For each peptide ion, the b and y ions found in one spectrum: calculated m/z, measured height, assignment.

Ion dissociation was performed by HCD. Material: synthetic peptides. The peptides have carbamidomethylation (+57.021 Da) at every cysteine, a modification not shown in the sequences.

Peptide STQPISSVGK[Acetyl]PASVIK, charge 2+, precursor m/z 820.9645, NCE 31
(614.387 100) = y6,
(1324.783 89) = y13,
(1114.647 81) = y11,
(841.514 71) = y8,
(662.895 40) = y13^2,
(1027.615 36) = y10,
(940.583 25) = y9,
(1227.731 13) = y12,
(260.197 12) = y2,
(317.146 11) = b3,
(784.493 11) = y7,
(414.198 8) = b4,
(446.297 8) = y4,
(189.087 6) = b2,
(359.265 4) = y3,
(527.282 4) = b5,
(517.334 2) = y5,
(800.415 2) = b8,
(557.827 1) = y11^2,
(726.925 1) = y14^2

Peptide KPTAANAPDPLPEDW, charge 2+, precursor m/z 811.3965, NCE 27
(546.219 100) = y4,
(1076.573 72) = b11,
(866.437 17) = b9,
(320.124 15) = y2,
(654.357 12) = b7,
(756.356 7) = y6,
(205.097 4) = y1,
(583.320 4) = b6,
(709.352 4) = b14^2,
(968.436 4) = y8,
(469.277 3) = b5,
(482.248 3) = b10^2,
(226.155 2) = b2,
(449.167 2) = y3,
(538.790 2) = b11^2,
(587.317 2) = b12^2,
(1302.669 2) = b13,
(398.240 1) = b4,
(651.838 1) = b13^2,
(659.304 1) = y5,
(751.410 1) = b8,
(963.489 1) = b10,
(1039.473 1) = y9

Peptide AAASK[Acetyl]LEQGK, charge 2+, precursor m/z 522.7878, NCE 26
(451.751 100) = y8^2,
(831.457 95) = y7,
(902.494 89) = y8,
(143.081 70) = b2,
(574.320 69) = y5,
(461.235 40) = y4,
(744.425 40) = y6,
(416.232 39) = y7^2,
(214.119 32) = b3,
(204.134 28) = y2,
(332.193 22) = y3,
(487.269 22) = y9^2,
(372.716 13) = y6^2,
(471.256 10) = b5,
(301.151 9) = b4,
(584.340 7) = b6,
(147.113 6) = y1,
(713.383 5) = b7,
(841.441 5) = b8,
(973.531 5) = y9,
(421.224 2) = b8^2,
(898.463 2) = b9

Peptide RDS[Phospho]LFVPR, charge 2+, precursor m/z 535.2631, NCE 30
(272.172 100) = y2,
(798.355 73) = b6,
(631.393 66) = y5,
(272.135 50) = b2,
(175.119 26) = y1,
(371.240 26) = y3,
(518.309 24) = y4,
(699.286 19) = b5,
(439.134 17) = b3

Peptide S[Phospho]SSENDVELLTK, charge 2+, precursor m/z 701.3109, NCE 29
(931.509 100) = y8,
(248.160 87) = y2,
(603.371 66) = y5,
(1060.552 55) = y9,
(817.467 48) = y7,
(361.245 43) = y3,
(702.440 42) = y6,
(474.329 38) = y4,
(147.113 35) = y1,
(1147.584 20) = y10,
(255.038 15) = b2,
(342.070 7) = b3

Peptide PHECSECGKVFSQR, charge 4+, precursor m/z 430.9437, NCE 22
(491.250 100) = y8^2,
(411.235 20) = y7^2,
(555.772 19) = y9^2,
(390.210 14) = y3,
(537.278 13) = y4,
(524.192 11) = b4,
(235.119 10) = b2,
(599.288 10) = y10^2,
(611.224 10) = b5,
(636.346 9) = y5,
(370.637 8) = b6^2,
(592.745 8) = b10^2,
(262.600 7) = b4^2,
(327.836 7) = y8^3,
(740.267 5) = b6,
(306.116 4) = b5^2,
(364.162 4) = b3,
(543.211 4) = b9^2,
(303.178 3) = y2,
(175.119 2) = y1,
(269.143 2) = y4^2,
(382.724 2) = y6^2,
(541.905 2) = y13^3,
(399.861 1) = y10^3,
(453.204 1) = y11^3,
(666.279 1) = b11^2

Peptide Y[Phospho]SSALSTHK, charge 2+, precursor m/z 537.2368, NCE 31
(656.373 100) = y6,
(147.113 96) = y1,
(331.069 84) = b2,
(743.405 73) = y7,
(418.101 60) = b3,
(372.206 57) = y7^2,
(328.690 21) = y6^2,
(927.361 18) = b8,
(415.722 17) = y8^2,
(830.437 17) = y8

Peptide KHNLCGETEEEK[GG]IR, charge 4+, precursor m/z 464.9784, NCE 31
(288.203 100) = y2,
(530.341 73) = y3,
(659.383 56) = y4,
(175.119 55) = y1,
(470.719 55) = b8^2,
(535.240 53) = b9^2,
(420.195 38) = b7^2,
(788.426 33) = y5,
(599.761 29) = b10^2,
(839.383 21) = b7,
(380.204 16) = b3,
(327.163 15) = b5^2,
(493.288 15) = b4,
(266.161 13) = b2,
(509.762 13) = y7^2,
(247.148 11) = b4^2,
(653.319 11) = b5,
(664.283 10) = b11^2,
(940.431 8) = b8,
(917.469 7) = y6,
(1018.516 7) = y7,
(1069.473 7) = b9,
(574.283 6) = y8^2,
(710.340 6) = b6,
(265.674 5) = y3^2,
(355.674 5) = b6^2,
(459.238 5) = y6^2,
(739.351 4) = y11^2,
(602.794 3) = y9^2,
(682.809 3) = y10^2,
(1198.516 3) = b10,
(190.606 2) = b3^2,
(330.195 2) = y4^2,
(394.717 2) = y5^2,
(531.251 2) = y12^3,
(144.605 1) = y2^2

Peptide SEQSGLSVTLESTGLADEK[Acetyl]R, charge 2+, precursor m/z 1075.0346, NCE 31
(1361.691 100) = y12,
(1018.516 64) = y9,
(1547.791 57) = y14,
(1147.559 49) = y10,
(1260.643 48) = y11,
(830.437 33) = y7,
(474.267 32) = y3,
(1460.759 21) = y13,
(345.140 17) = b3,
(345.224 17) = y2,
(660.331 16) = y5,
(175.119 15) = y1,
(931.484 15) = y8,
(589.294 9) = y4,
(602.278 8) = b6,
(1717.897 7) = y16,
(217.082 6) = b2,
(432.173 6) = b4,
(489.194 5) = b5,
(574.283 5) = y10^2

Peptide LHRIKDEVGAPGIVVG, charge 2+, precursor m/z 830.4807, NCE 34
(1119.627 100) = b10,
(637.354 78) = b12^2,
(693.896 78) = b13^2,
(560.317 43) = b10^2,
(763.457 31) = b6,
(743.430 29) = b14^2,
(541.334 24) = y6,
(1048.590 23) = b9,
(251.150 20) = b2,
(991.568 20) = b8,
(892.500 19) = b7,
(407.251 14) = b3,
(1386.785 14) = b13,
(1273.701 13) = b12,
(648.430 11) = b5,
(175.108 10) = y2,
(496.288 8) = b8^2,
(520.335 8) = b4,
(608.844 7) = b11^2,
(274.176 6) = y3,
(792.965 4) = b15^2